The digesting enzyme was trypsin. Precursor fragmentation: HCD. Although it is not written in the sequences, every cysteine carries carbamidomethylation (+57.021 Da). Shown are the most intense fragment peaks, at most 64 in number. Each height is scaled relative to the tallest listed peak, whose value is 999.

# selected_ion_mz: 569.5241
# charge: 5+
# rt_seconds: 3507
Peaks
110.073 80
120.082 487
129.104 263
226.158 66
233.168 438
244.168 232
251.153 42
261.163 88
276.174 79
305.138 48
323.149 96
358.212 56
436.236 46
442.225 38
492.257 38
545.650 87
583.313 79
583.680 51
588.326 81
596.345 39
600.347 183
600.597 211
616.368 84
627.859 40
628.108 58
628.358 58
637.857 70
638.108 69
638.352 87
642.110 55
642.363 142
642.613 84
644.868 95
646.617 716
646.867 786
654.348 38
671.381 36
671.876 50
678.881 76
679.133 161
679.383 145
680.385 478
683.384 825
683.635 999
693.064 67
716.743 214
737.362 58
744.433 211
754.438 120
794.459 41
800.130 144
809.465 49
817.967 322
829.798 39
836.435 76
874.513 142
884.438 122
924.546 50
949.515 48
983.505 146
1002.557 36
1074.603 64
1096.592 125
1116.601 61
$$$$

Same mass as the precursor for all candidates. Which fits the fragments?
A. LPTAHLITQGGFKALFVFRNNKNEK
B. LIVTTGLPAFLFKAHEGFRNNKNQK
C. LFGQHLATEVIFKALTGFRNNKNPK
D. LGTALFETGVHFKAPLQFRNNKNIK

C

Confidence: confident
Ion assignments: 120.082 [imm. F], 680.385 [y12^2], 233.168 [a2], 817.967 [y14^2], 129.104 [y1-H2O], 244.168 [y2], 716.743 [y19^3], 744.433 [y13^2], 800.130 [y21^3], 874.513 [y15^2], 1096.592 [b10], 754.438 [y20^3], 323.149 [internal GQH], 644.868 [y11^2], 261.163 [b2], 545.650 [y14^3], 616.368 [y16^3], 588.326 [y10^2], 110.073 [imm. H], 678.881 [b12^2], 693.064 [y18^3], 226.158 [y2-H2O], 1074.603 [y19^2], 358.212 [y3], 671.876 [y12-NH3^2], 436.236 [internal GQHL], 671.381 [y12-H2O^2]